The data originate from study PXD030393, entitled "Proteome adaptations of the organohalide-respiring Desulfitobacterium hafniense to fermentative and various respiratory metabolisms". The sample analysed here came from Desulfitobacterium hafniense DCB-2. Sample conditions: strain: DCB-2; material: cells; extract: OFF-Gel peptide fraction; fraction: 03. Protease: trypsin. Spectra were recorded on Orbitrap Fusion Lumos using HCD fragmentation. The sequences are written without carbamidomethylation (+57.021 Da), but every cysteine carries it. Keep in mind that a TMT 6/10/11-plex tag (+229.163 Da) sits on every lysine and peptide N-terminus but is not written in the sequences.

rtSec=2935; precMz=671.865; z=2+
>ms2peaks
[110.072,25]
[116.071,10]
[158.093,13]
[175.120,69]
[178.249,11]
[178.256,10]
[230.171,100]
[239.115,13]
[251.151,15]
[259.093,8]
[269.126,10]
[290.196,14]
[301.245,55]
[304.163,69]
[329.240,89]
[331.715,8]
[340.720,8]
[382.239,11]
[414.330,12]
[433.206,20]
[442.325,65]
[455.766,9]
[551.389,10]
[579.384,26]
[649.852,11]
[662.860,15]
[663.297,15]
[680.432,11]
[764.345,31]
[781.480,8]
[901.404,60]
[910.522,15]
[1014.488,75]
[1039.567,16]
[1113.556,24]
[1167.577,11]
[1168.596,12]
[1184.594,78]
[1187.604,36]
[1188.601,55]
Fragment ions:
m/z 175.120: y1 +R
m/z 304.163: y2 +E
m/z 433.206: y3 +E
m/z 663.297: y5 +TE
m/z 764.345: y6 +T
m/z 901.404: y7 +H
m/z 1014.488: y8 +I
m/z 329.240: b1 +V
m/z 442.325: b2 +I
m/z 579.384: b3 +H
m/z 680.432: b4 +T
m/z 340.720: b4^2+
m/z 781.480: b5 +T
m/z 910.522: b6 +E
m/z 455.766: b6^2+
m/z 1039.567: b7 +E
m/z 158.093: y1-NH3
m/z 331.715: b4-H2O^2+
m/z 382.239: b5-H2O^2+
m/z 301.245: a1
m/z 414.330: a2
m/z 551.389: a3
m/z 662.860: precursor-H2O^2+
m/z 239.115: HT internal
m/z 251.151: IH internal
m/z 259.093: EE internal
m/z 110.072: imm H
m/z 230.171: whole tag
Candidate: VIHTTEEER
Conf.: 99%
Also possible: n/a
Modified residues: only the fixed ones
Elemental formula: C54[13C]4H96N15[15N]O20
Monoisotopic mass: 1341.7091 Da
Share of listed intensity explained: 76%
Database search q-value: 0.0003
Organism: Desulfitobacterium hafniense